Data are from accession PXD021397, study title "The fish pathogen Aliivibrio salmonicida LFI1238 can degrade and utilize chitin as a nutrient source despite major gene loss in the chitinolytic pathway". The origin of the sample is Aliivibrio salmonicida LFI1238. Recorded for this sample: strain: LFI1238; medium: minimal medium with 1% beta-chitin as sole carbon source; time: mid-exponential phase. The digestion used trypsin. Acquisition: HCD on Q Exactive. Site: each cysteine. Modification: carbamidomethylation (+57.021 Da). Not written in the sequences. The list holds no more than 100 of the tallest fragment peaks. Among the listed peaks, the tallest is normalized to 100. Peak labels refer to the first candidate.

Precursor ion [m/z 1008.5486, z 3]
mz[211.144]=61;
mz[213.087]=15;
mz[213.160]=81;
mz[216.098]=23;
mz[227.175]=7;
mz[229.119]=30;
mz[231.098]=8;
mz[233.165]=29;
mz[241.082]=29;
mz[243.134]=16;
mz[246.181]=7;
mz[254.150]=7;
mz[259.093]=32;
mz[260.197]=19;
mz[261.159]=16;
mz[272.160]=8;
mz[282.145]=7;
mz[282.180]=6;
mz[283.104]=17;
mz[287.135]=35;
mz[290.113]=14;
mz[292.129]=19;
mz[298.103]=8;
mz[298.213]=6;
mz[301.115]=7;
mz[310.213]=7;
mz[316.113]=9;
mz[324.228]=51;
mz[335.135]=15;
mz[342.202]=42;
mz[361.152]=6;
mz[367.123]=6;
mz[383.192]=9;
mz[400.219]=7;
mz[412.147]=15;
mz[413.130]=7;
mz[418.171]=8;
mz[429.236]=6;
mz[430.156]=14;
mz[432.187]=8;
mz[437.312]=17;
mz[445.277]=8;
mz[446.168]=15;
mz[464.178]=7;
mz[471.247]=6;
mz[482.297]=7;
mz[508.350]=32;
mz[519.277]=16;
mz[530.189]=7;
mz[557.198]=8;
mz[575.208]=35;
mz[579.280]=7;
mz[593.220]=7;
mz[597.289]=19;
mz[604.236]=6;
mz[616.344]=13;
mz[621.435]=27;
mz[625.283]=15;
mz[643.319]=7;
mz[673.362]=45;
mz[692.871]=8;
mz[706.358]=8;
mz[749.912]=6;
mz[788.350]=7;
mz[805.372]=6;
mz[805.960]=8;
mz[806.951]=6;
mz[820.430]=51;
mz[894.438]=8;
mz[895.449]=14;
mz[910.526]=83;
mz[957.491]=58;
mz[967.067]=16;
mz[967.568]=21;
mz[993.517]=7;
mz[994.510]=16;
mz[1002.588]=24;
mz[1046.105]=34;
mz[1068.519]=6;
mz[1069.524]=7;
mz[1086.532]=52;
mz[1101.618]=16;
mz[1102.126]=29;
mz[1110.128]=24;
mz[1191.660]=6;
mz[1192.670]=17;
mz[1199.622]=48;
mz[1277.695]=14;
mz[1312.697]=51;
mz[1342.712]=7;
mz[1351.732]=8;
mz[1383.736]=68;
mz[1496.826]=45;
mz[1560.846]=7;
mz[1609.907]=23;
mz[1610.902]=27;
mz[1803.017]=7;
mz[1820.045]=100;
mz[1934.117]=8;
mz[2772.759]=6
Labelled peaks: {"211.144": "internal-LP", "213.160": "b2", "216.098": "internal-QS", "227.175": "internal-IL", "229.119": "internal-VE", "231.098": "internal-EE-28", "241.082": "internal-EE-18", "243.134": "internal-LE", "254.150": "internal-SAL-18", "259.093": "internal-EE", "260.197": "y2", "272.160": "internal-SAL", "282.180": "internal-ALP", "283.104": "internal-EGN-18", "287.135": "internal-QSA", "292.129": "internal-YQ", "298.103": "internal-EEG-18", "298.213": "internal-LLA", "301.115": "internal-EGN", "316.113": "internal-EEG", "324.228": "internal-LPI", "335.135": "internal-GNY", "342.202": "b3", "400.219": "internal-QSAL", "430.156": "internal-EEGN", "437.312": "internal-LPIL", "445.277": "y4", "464.178": "internal-EGNY", "471.247": "b4", "508.350": "internal-PILLA", "616.344": "y6", "621.435": "internal-PILLAL", "625.283": "b6-17", "673.362": "y7", "788.350": "b7-17", "805.372": "b7", "820.430": "y8", "910.526": "y17^2", "957.491": "y9", "967.067": "y18^2", "967.568": "y18^2 M+1", "1002.588": "y19^2", "1046.105": "y20^2", "1068.519": "y10-18", "1069.524": "y10-18 M+1", "1086.532": "y10", "1101.618": "y21-17^2", "1102.126": "y21-17^2 M+1", "1110.128": "y21^2", "1191.660": "y22^2", "1199.622": "y11", "1312.697": "y12", "1383.736": "y13", "1496.826": "y14", "1609.907": "y15", "1610.902": "y15 M+1", "1803.017": "y17-17", "1820.045": "y17"}
Candidates:
1. LVEEGNYQSALPILLALLEHFGGNGQIK, 99%
Modified residues: none
Precursor error: +3.7 ppm
Protein match: Thioredoxin (VSAL_I0804, B6EHI9)
Position in protein: 124-151
Order not shown by the fragments: L1-V2, G5-N6, P12-I13, G23-N24, G25-Q26, I27-K28